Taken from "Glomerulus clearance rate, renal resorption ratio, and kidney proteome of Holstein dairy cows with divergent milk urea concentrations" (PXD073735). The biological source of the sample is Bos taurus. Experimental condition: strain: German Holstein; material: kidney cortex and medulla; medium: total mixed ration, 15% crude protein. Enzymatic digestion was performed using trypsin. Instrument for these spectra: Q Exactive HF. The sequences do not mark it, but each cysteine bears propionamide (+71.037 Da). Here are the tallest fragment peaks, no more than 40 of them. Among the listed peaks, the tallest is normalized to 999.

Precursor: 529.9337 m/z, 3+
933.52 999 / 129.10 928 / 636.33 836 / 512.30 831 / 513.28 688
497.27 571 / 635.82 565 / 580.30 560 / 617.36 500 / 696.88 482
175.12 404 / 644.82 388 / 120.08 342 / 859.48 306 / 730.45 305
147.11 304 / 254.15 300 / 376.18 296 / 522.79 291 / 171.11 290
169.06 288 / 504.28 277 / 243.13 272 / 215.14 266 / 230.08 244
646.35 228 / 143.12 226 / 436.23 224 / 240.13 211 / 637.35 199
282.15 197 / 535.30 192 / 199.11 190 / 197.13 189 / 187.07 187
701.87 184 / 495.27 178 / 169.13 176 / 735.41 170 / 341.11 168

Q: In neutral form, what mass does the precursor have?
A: M = (m/z − 1.00728) × 3 = 1586.779 Da.

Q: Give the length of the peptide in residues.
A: It has 14 residues.

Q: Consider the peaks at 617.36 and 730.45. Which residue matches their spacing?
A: Gap: 113.09 | Match: leucine or isoleucine (L/I) | Residue mass: 113.08

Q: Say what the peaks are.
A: 129.10 y1-H2O, 635.82 y11-H2O^2, 580.30 y10^2, 617.36 y5, 644.82 y11^2, 859.48 y7, 730.45 y6, 147.11 y1, 376.18 y3, 522.79 y9^2, 169.06 b2-H2O, 504.28 y4, 282.15 b3-H2O, 187.07 b2

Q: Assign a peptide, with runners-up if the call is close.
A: EGLEDNAEIIKNDK
P(correct): 0.99